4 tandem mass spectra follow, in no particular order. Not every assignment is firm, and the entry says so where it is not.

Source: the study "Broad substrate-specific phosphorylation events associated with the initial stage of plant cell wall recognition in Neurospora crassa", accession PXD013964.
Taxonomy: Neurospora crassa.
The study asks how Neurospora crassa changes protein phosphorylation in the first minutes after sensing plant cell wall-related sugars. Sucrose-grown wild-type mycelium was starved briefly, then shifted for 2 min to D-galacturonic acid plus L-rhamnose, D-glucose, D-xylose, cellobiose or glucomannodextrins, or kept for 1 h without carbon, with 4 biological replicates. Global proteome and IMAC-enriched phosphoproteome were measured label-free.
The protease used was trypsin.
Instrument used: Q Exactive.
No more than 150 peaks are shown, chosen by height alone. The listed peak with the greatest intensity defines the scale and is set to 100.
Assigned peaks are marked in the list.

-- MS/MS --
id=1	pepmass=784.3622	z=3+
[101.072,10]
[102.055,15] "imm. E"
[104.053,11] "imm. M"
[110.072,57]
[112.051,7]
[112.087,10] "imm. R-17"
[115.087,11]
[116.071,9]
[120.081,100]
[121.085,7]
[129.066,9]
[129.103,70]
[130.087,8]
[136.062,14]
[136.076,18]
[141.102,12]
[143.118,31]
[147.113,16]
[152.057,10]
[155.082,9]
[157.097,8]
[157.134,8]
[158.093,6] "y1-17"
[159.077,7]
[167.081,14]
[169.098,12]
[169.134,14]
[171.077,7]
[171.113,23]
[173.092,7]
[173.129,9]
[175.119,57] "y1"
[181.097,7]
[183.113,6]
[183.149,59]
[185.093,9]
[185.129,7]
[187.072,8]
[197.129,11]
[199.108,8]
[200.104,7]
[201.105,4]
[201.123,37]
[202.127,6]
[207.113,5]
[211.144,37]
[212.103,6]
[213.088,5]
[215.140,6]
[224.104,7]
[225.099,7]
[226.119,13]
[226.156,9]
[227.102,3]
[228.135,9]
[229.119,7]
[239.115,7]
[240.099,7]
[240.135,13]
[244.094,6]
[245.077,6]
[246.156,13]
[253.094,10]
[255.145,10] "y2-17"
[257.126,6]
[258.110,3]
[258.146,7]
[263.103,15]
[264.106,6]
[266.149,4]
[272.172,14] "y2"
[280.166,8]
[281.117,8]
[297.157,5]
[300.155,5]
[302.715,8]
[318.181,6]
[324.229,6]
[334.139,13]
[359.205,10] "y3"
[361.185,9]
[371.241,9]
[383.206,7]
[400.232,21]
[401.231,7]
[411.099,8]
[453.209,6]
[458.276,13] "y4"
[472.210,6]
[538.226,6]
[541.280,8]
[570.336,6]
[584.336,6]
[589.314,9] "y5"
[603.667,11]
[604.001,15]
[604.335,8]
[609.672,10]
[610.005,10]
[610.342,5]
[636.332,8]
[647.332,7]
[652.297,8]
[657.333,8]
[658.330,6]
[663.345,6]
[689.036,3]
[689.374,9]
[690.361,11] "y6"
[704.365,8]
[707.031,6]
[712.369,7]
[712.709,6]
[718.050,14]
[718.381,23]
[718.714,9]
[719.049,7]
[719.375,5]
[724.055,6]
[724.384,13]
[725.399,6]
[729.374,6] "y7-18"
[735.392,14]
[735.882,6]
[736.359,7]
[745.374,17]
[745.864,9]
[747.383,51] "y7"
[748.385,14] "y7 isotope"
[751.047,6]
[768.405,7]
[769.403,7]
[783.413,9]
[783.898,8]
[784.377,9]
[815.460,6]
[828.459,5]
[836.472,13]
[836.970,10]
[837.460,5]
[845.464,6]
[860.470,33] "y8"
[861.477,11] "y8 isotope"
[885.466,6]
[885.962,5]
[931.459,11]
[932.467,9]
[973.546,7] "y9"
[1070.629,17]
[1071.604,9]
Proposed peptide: SSDEPT[Phospho]PTSGEIPILGTMVSPR
ID confidence: 0.35
Lower-ranked matches: S[Phospho]SDEPTPTSGEIPILGTMVSPR (confidence 0.30); SS[Phospho]DEPTPTSGEIPILGTMVSPR (confidence 0.15); SSDEPTPTS[Phospho]GEIPILGTMVSPR (confidence 0.05)
The doubt is over which residue is modified.
Species: Neurospora crassa

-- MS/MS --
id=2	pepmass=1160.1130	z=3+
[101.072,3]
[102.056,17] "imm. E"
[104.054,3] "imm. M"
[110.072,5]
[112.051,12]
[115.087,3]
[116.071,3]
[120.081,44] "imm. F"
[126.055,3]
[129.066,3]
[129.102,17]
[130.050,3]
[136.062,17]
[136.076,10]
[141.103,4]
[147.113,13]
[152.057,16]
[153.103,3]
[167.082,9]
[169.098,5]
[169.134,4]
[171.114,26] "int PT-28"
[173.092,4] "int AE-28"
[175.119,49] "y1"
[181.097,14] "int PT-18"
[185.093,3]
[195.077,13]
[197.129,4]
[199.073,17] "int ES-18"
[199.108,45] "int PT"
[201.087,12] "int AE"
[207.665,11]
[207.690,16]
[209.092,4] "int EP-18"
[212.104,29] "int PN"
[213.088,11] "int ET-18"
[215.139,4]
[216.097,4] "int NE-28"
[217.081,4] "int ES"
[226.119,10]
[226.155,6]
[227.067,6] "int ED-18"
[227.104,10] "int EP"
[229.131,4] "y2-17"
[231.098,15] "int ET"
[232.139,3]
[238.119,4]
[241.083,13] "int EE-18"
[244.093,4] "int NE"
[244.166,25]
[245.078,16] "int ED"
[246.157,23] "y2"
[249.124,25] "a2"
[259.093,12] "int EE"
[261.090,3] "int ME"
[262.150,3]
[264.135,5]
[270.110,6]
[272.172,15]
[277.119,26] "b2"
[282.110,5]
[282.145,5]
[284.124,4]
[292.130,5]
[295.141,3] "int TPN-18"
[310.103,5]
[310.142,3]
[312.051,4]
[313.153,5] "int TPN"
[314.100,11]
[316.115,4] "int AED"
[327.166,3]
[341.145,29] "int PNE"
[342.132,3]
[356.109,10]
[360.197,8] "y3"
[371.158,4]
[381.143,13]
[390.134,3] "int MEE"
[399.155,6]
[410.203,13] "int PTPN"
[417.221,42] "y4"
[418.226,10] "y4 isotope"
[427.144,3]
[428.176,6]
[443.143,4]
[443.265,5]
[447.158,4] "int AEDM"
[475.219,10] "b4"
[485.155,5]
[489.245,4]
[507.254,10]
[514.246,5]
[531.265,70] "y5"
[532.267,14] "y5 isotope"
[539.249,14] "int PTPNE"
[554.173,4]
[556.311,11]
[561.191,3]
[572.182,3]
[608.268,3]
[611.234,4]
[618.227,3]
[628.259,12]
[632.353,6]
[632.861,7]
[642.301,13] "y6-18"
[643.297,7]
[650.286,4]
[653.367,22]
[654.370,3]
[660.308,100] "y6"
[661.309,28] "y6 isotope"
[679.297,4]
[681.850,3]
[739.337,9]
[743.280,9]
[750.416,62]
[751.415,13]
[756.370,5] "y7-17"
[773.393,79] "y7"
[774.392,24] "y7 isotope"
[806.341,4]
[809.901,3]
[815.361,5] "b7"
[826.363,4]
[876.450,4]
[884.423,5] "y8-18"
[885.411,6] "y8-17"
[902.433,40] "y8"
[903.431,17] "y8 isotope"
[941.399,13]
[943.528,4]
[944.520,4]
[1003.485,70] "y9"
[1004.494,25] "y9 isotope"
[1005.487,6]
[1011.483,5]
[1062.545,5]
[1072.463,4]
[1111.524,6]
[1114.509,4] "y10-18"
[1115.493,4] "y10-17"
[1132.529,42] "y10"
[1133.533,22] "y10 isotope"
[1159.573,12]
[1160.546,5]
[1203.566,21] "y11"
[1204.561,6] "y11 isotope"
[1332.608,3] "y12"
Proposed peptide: FEPTPNES[Phospho]AEDMEEEDESEAETEIENGNAR
ID confidence: 0.45
Lower-ranked matches: FEPTPNESAEDMEEEDES[Phospho]EAETEIENGNAR (confidence 0.45)
The doubt is over which residue is modified.
Species: Neurospora crassa

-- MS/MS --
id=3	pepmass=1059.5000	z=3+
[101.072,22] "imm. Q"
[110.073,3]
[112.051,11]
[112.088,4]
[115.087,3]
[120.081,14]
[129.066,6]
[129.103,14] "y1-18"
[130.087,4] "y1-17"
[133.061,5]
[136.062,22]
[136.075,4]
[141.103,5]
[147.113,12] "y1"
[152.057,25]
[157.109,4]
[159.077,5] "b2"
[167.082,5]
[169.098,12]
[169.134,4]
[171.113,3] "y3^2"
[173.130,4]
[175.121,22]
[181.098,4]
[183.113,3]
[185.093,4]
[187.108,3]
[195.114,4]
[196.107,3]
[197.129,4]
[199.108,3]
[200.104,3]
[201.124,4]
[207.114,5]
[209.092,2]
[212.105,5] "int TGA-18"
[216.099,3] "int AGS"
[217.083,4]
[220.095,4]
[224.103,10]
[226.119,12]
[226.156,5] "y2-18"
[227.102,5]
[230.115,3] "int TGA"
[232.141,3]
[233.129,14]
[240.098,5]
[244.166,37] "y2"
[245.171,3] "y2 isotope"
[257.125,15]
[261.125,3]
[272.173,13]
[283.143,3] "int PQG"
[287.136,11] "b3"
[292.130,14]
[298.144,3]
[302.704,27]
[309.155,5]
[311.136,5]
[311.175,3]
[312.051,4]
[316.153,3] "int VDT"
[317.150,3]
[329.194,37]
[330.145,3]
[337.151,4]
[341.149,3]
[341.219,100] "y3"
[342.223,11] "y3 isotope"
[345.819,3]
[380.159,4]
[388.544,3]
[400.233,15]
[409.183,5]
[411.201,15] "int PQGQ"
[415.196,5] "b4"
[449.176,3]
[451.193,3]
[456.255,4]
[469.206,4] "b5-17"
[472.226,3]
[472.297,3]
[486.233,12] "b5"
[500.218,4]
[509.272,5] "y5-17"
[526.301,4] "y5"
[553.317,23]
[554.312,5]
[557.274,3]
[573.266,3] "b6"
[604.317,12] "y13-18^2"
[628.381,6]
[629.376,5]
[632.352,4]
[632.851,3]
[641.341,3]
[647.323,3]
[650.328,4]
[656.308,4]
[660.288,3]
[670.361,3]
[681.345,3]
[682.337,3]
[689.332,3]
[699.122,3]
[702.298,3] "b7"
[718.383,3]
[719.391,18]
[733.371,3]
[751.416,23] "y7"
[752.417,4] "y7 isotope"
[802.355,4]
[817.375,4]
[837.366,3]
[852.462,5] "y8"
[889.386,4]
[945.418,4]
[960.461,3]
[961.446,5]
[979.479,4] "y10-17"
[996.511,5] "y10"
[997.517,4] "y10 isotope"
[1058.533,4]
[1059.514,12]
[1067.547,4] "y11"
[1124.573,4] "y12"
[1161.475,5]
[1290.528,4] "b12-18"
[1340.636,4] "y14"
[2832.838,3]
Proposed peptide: SAQQASEQTIS[Phospho]PTQLSVDTGAGSTPQGQPPK
ID confidence: 0.60
Lower-ranked matches: SAQQASEQT[Phospho]ISPTQLSVDTGAGSTPQGQPPK (confidence 0.20); SAQQASEQTISPTQLS[Phospho]VDTGAGSTPQGQPPK (confidence 0.10)
The doubt is over which residue is modified.
Species: Neurospora crassa

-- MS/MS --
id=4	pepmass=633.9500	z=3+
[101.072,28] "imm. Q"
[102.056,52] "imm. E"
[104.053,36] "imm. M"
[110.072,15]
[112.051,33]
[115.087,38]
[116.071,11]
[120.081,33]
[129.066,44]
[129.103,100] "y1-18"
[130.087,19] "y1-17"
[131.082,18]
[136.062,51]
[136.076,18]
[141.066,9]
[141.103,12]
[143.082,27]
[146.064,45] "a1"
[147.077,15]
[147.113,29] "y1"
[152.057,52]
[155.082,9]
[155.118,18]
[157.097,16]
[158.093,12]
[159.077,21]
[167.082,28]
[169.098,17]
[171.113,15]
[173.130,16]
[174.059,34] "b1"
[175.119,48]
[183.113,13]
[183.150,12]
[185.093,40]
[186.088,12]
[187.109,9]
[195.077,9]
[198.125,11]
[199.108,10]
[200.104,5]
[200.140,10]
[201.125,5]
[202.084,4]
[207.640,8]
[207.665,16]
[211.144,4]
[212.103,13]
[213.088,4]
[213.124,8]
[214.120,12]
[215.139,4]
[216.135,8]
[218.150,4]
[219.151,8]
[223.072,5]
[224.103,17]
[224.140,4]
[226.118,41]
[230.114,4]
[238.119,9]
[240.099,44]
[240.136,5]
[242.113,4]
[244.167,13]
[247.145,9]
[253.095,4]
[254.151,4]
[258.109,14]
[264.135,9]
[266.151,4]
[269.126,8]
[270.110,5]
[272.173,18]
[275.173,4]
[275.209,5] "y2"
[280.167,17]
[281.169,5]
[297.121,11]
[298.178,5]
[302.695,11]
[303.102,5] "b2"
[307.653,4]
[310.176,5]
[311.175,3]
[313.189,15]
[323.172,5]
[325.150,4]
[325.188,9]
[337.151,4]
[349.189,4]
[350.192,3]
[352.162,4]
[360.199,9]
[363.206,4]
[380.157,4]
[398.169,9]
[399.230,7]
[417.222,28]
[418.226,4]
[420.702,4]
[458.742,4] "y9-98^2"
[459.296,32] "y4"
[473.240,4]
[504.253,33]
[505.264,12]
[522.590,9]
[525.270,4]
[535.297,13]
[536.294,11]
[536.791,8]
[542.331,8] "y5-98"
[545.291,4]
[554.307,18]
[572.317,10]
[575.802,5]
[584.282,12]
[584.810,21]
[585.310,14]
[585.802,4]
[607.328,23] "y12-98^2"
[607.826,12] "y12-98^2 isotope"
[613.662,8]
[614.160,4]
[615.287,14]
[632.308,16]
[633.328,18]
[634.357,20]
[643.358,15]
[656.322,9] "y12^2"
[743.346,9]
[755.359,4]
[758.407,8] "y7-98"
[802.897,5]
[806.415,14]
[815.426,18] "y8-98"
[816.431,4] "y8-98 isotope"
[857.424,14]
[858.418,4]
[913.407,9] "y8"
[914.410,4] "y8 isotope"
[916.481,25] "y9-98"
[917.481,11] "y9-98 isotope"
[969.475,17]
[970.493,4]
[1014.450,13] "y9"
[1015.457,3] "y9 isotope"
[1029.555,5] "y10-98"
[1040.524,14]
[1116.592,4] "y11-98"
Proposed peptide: [Acetyl]-MEQGTPSITGSET[Phospho]PSKK
ID confidence: 0.90
Lower-ranked matches: [Acetyl]-MEQGTPSITGS[Phospho]ETPSKK (confidence 0.05)
The doubt is over which residue is modified.
Calculated mass: 1898.8333 Da; Species: Neurospora crassa